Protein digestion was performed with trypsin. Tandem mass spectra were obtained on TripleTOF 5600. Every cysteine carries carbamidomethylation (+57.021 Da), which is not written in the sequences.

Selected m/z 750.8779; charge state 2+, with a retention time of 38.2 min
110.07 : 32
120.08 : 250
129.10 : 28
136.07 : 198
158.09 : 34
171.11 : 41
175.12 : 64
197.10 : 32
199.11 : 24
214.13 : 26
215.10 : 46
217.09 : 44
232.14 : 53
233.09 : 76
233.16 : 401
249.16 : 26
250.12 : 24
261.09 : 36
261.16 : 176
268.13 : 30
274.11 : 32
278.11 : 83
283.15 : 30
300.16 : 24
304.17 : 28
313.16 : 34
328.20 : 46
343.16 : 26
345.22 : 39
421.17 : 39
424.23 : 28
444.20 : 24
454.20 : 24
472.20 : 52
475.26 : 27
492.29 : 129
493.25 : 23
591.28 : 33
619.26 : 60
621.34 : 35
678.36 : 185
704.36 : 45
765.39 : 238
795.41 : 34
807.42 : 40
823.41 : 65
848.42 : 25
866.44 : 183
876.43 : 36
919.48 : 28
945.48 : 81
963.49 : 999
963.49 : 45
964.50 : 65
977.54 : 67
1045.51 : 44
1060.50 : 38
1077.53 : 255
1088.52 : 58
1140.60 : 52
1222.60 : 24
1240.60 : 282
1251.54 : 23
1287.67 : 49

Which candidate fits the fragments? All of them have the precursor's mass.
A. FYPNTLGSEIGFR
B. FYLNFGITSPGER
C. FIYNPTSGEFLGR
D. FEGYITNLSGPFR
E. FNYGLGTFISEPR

Answer: C

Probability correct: 0.99
Peak labels: 963.49 [y9]; 233.16 [a2]; 1240.60 [y11]; 1077.53 [y10]; 120.08 [imm. F]; 765.39 [y7]; 136.07 [imm. Y]; 678.36 [y6]; 866.44 [y8]; 261.16 [b2]; 492.29 [y4]; 278.11 [int YN]; 945.48 [y9-H2O]; 823.41 [b7]; 175.12 [y1]; 232.14 [y2]; 328.20 [y3-NH3]; 171.11 [int LG]; 345.22 [y3]; 421.17 [int SGEF]; 1060.50 [y10-NH3]; 621.34 [y5]; 158.09 [y1-NH3]; 274.11 [int SGE]; 424.23 [b3]; 475.26 [y4-NH3]; 343.16 [int PTSG]; 848.42 [y8-H2O]; 1222.60 [y11-H2O]; 199.11 [int PT]